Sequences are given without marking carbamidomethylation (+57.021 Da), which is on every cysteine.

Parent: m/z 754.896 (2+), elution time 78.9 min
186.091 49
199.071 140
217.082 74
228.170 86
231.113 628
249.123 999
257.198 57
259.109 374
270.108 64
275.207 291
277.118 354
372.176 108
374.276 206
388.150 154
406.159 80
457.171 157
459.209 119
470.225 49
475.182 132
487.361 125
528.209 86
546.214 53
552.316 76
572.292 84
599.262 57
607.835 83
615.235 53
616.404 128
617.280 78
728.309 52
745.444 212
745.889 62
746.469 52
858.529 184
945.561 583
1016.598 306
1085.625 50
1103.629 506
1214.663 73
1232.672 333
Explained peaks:
mz,ion
275.207,y2 +KK
374.276,y3 +V
487.361,y4 +I
616.404,y5 +E
745.444,y6 +E
858.529,y7 +L
945.561,y8 +S
1016.598,y9 +A
1103.629,y10 +S
552.316,y10^2
1232.672,y11 +E
277.118,b2 +EF
406.159,b3 +E
257.198,y2-H2O
1085.625,y10-H2O
1214.663,y11-H2O
607.835,y11-H2O^2
259.109,b2-H2O
388.150,b3-H2O
475.182,b4-H2O
546.214,b5-H2O
249.123,a2
745.889,precursor-H2O^2
199.071,int(ES-H2O)
217.082,int(ES)
228.170,int(VK)
372.176,int(LEE)
459.209,int(SLEE)
Best hit: EFESASLEEIVKK, probability 99%
Theoretical neutral mass: 1507.7770 Da; Intensity explained: 81%; Backbone bonds with an ion: 10 of 12; Source protein: Superoxide dismutase (sodB, Q1LR01); Species: Cupriavidus metallidurans; Order not fixed by the main ion series: E1-F2

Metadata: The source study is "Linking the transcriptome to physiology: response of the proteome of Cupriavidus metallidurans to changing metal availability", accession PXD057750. Taxon: Cupriavidus metallidurans CH34. The sample: medium: Tris-buffered mineral salt medium with sodium gluconate. Proteins were subjected to digestion with trypsin. Instrument = Orbitrap Exploris 480; fragmentation = HCD.